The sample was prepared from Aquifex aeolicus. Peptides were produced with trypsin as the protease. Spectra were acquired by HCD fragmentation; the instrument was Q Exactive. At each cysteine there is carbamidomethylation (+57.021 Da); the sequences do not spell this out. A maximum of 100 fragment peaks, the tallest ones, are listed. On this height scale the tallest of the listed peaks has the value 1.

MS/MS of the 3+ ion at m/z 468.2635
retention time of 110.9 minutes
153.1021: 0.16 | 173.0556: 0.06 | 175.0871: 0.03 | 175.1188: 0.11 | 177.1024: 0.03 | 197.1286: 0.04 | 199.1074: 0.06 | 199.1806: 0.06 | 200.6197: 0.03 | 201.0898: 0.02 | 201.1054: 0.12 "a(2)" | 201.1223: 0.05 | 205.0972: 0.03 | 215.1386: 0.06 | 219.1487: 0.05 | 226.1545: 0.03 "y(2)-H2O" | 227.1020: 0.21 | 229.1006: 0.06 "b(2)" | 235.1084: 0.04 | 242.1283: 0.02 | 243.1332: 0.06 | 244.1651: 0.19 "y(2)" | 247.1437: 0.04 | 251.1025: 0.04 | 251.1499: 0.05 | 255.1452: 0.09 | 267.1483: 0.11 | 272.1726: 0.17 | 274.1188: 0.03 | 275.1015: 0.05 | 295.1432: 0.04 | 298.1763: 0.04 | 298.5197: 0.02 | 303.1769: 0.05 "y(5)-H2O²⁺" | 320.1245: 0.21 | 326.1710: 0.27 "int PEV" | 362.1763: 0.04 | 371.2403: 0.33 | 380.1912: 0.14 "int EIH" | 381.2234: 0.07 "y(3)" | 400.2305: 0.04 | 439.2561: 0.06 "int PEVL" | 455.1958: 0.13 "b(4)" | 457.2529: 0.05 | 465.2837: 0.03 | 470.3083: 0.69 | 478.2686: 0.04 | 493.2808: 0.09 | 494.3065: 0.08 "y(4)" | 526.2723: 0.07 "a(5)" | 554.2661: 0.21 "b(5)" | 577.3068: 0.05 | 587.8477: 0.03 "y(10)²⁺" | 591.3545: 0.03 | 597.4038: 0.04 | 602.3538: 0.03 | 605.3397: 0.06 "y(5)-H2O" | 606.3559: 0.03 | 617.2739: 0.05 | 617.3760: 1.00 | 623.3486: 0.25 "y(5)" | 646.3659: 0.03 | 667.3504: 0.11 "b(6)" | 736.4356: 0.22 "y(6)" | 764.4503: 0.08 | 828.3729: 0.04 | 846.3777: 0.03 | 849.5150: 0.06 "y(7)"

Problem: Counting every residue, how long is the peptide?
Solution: Length: 12 residues.

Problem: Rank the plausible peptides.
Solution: PMPEVLLEIHPK
Confidence in the match: almost certain, 99%